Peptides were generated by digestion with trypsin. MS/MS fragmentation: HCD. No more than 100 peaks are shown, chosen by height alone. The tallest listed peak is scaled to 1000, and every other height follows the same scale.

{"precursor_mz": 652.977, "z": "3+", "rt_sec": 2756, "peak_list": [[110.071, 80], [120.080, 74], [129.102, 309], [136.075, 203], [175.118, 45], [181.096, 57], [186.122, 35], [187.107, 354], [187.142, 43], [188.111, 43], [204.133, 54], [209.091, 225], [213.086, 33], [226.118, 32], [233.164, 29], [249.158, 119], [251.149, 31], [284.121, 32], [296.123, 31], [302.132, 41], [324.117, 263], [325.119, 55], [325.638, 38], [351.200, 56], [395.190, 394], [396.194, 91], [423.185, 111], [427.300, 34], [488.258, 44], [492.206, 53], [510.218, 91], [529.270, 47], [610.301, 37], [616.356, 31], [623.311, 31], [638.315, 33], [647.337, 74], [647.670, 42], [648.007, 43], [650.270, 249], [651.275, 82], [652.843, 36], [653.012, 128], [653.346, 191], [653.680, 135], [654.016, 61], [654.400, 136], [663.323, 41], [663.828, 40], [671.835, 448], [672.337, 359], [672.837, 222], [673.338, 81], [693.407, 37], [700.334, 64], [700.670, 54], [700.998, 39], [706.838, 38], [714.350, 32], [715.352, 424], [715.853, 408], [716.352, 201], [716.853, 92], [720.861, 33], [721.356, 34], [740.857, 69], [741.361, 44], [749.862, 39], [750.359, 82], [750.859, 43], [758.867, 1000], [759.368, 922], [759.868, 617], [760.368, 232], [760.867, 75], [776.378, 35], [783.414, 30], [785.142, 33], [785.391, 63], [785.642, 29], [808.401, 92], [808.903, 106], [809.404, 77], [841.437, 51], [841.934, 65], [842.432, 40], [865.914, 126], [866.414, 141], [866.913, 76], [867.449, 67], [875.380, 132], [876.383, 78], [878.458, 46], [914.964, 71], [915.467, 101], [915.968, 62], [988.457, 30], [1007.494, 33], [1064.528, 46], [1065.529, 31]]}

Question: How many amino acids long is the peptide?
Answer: 17 amino acid residues.

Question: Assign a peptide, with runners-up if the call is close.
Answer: EPDVSSPTRLPQPC(+57.02)SMR (confidence 99%)

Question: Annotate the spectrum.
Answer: 175.118 [y1]; 650.270 [y5]; 325.638 [y5++]; 875.380 [y7]; 988.457 [y8]; 623.311 [y10++]; 671.835 [y11++]; 715.352 [y12++]; 758.867 [y13++]; 808.401 [y14++]; 865.914 [y15++]; 663.323 [y11-NH3++]; 706.838 [y12-NH3++]; 749.862 [y13-H2O++]; 750.359 [y13-NH3++]; 209.091 [b2-H2O]; 324.117 [b3-H2O]; 423.185 [b4-H2O]; 510.218 [b5-H2O]; 1064.528 [b10-H2O]; 187.107 [int(VS)]; 213.086 [int(PD)]; 226.118 [int(PQ)]; 284.121 [int(DVS-H2O)]; 302.132 [int(DVS)]; 188.111 [int(VS) isotope]; 325.119 [b3-H2O isotope]; 651.275 [y5 isotope]; 663.828 [y11-NH3++ isotope]; 672.337 [y11++ isotope]; 672.837 [y11++ 2nd isotope]; 673.338 [y11++ 3rd isotope]; 715.853 [y12++ isotope]; 716.352 [y12++ 2nd isotope]; 716.853 [y12++ 3rd isotope]; 750.859 [y13-NH3++ isotope]; 759.368 [y13++ isotope]; 759.868 [y13++ 2nd isotope]; 760.368 [y13++ 3rd isotope]; 808.903 [y14++ isotope]; 809.404 [y14++ 2nd isotope]; 866.414 [y15++ isotope]; 866.913 [y15++ 2nd isotope]; 876.383 [y7 isotope]; 1065.529 [b10-H2O isotope]

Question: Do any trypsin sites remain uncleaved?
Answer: Cleavage was missed after R9, for a total of 1.